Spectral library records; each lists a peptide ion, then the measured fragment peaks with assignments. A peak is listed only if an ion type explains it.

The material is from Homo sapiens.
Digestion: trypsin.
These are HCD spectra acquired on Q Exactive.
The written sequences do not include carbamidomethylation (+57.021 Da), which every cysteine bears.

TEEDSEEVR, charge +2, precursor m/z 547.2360
175.119[15.6] y1;203.103[100.0] a2
231.098[51.6] b2;274.188[18.2] y2
619.306[44.4] y5;734.336[37.2] y6
845.373[11.4] y7-H2O;863.381[75.4] y7
Confidence in the match: high, 99%